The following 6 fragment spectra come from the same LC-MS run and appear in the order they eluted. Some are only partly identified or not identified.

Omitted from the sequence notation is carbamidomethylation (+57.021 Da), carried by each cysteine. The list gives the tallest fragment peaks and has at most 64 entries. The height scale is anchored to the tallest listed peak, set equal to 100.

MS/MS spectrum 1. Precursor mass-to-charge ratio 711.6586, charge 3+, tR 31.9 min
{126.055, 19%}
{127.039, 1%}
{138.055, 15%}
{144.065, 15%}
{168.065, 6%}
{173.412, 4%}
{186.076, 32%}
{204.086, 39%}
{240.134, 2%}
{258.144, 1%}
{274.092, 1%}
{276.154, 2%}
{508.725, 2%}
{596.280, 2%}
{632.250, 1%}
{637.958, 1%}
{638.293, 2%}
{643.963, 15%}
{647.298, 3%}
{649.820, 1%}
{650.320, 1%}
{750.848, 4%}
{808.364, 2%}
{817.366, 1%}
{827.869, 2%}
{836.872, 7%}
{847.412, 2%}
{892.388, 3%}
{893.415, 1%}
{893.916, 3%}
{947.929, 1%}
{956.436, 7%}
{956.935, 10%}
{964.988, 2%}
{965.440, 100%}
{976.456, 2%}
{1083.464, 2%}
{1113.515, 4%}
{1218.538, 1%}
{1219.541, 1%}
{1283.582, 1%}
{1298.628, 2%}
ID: GSLGDSDGKHETVNQEEK with O-linked sugar of composition HexNAc1 (+203.079 Da) (unlocalised) (90%)
Fragment assignments: 276.154 -> y2, 647.298 -> y5, 847.412 -> y7, 976.456 -> y8, 1113.515 -> y9, 1298.628 -> y11, 649.820 -> y11 2+, 750.848 -> y13 2+, 808.364 -> y14 2+, 836.872 -> y15 2+, 893.415 -> y16 2+, 258.144 -> b3, 632.250 -> b7, 817.366 -> b9, 1083.464 -> b11, 1283.582 -> b13, 827.869 -> b16 2+, 892.388 -> b17 2+, 240.134 -> b3-H2O, 138.055 -> HexNAc fragment, 144.065 -> HexNAc fragment, 168.065 -> HexNAc-2H2O, 186.076 -> HexNAc-H2O, 204.086 -> HexNAc, 643.963 -> Y0 3+, 965.440 -> Y0 2+, 650.320 -> y11 2+ M+1, 893.916 -> y16 2+ M+1

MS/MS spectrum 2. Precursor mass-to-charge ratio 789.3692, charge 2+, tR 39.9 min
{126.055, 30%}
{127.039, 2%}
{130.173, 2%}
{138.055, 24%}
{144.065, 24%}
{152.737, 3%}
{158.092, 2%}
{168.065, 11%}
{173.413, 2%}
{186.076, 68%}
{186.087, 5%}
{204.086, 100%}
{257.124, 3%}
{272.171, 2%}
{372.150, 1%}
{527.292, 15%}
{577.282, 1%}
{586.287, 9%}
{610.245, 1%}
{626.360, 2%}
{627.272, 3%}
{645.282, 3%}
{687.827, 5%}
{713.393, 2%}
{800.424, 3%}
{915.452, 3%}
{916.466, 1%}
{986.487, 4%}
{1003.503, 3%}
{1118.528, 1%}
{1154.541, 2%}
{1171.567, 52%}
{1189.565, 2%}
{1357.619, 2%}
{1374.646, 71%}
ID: NAADSSVPSAPR plus O-linked sugar of composition HexNAc2 (+406.159 Da), site not determined (90%)
Fragment assignments: 272.171 -> y2, 527.292 -> y5, 626.360 -> y6, 713.393 -> y7, 800.424 -> y8, 915.452 -> y9, 986.487 -> y10, 186.087 -> b2, 257.124 -> b3, 372.150 -> b4, 645.282 -> b7, 627.272 -> b7-H2O, 158.092 -> a2, 138.055 -> HexNAc fragment, 144.065 -> HexNAc fragment, 168.065 -> HexNAc-2H2O, 186.076 -> HexNAc-H2O, 204.086 -> HexNAc, 586.287 -> Y0 2+, 687.827 -> Y1 2+, 1171.567 -> Y0, 1374.646 -> Y1

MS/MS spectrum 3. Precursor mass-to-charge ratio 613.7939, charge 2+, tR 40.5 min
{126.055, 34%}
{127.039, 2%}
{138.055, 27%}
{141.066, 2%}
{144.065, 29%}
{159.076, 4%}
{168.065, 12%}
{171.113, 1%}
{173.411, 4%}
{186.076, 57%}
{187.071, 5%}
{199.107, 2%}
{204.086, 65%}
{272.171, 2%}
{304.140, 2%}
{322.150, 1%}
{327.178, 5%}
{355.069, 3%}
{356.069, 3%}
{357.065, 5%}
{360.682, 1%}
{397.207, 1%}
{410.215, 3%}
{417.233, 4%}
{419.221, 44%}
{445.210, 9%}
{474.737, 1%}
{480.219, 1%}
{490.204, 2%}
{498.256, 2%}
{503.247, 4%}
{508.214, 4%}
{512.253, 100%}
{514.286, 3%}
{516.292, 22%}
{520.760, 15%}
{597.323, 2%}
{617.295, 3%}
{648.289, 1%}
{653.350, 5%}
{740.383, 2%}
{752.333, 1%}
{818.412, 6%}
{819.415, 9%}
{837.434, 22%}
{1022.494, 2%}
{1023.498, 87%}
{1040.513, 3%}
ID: GEPS[Glycan:O-HexNAc1]HPFPR (90%)
Bond coverage: 5 of 8; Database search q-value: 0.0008; Protein match: Multiple epidermal growth factor-like domains protein 9 (MEGF9, Q9H1U4); Organism: Homo sapiens
Fragment assignments: 272.171 -> y2, 516.292 -> y4, 653.350 -> y5, 327.178 -> y5 2+, 740.383 -> y6, 837.434 -> y7, 419.221 -> y7 2+, 187.071 -> b2, 508.214 -> b5, 752.333 -> b7, 410.215 -> y7-H2O 2+, 474.737 -> y8-H2O 2+, 490.204 -> b5-H2O, 159.076 -> a2, 480.219 -> a5, 138.055 -> HexNAc fragment, 144.065 -> HexNAc fragment, 168.065 -> HexNAc-2H2O, 186.076 -> HexNAc-H2O, 204.086 -> HexNAc, 512.253 -> Y0 2+, 1023.498 -> Y0, 304.140 -> int PSH-H2O, 322.150 -> int PSH

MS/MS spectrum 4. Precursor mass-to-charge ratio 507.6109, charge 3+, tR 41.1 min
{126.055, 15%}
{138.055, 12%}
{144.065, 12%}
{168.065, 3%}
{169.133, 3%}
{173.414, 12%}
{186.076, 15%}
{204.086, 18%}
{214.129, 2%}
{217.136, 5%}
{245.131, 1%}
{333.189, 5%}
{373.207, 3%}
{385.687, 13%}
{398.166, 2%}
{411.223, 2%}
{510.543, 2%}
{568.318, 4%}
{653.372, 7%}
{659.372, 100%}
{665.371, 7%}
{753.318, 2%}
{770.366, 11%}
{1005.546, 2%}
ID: no confident match

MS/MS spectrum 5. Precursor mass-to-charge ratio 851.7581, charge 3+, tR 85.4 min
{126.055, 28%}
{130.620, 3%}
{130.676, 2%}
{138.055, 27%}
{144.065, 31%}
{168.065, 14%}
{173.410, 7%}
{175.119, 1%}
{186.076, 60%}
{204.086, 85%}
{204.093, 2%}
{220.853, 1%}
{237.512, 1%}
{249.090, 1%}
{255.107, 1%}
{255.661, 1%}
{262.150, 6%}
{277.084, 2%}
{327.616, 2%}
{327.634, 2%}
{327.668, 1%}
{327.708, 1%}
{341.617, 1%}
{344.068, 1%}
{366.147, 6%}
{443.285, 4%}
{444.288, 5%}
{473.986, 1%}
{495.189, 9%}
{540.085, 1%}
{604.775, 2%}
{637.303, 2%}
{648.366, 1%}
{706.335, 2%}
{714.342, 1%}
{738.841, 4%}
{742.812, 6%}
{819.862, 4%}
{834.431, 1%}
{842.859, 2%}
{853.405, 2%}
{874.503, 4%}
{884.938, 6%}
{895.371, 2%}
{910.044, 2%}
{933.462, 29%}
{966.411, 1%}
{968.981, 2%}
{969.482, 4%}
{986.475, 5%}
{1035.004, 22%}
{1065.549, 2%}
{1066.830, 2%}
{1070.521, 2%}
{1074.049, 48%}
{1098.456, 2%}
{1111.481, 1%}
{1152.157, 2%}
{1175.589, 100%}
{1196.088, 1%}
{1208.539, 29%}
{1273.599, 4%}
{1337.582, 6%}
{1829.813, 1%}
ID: unknown

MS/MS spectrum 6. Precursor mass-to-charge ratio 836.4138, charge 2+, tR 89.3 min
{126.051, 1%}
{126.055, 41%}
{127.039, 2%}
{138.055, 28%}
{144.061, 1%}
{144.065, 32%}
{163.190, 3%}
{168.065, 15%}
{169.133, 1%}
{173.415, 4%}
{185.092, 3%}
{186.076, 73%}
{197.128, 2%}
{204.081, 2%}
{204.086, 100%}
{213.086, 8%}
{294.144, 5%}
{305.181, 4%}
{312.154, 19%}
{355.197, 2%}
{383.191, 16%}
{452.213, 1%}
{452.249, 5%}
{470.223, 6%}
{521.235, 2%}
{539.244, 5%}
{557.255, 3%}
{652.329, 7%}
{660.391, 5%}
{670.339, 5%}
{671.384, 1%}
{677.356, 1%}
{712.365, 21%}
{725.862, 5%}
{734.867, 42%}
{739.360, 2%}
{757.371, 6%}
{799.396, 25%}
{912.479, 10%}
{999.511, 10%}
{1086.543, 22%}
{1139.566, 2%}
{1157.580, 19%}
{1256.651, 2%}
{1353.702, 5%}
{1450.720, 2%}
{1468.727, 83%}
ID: DPVASSLSPYFGTK, carrying O-linked sugar of composition HexNAc1 (+203.079 Da) at an undetermined site (90%)
Fragment assignments: 305.181 -> y3, 452.249 -> y4, 712.365 -> y6, 799.396 -> y7, 912.479 -> y8, 999.511 -> y9, 1086.543 -> y10, 1157.580 -> y11, 1256.651 -> y12, 1353.702 -> y13, 677.356 -> y13 2+, 213.086 -> b2, 312.154 -> b3, 383.191 -> b4, 470.223 -> b5, 557.255 -> b6, 670.339 -> b7, 757.371 -> b8, 1139.566 -> y11-H2O, 294.144 -> b3-H2O, 452.213 -> b5-H2O, 539.244 -> b6-H2O, 652.329 -> b7-H2O, 739.360 -> b8-H2O, 185.092 -> a2, 355.197 -> a4, 138.055 -> HexNAc fragment, 144.065 -> HexNAc fragment, 168.065 -> HexNAc-2H2O, 186.076 -> HexNAc-H2O, 204.086 -> HexNAc, 734.867 -> Y0 2+, 1468.727 -> Y0, 169.133 -> int PV-CO, 197.128 -> int PV

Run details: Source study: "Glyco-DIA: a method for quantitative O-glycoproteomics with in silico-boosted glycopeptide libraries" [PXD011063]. The sample is from Homo sapiens. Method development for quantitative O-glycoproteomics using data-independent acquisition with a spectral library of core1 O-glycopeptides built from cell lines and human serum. Conditions of this sample: material: cells; extract: tryptic digest, VVA lectin enrichment (Tn glycopeptides). Protease used: trypsin. The measurements used Orbitrap Fusion as the mass spectrometer and HCD for fragmentation.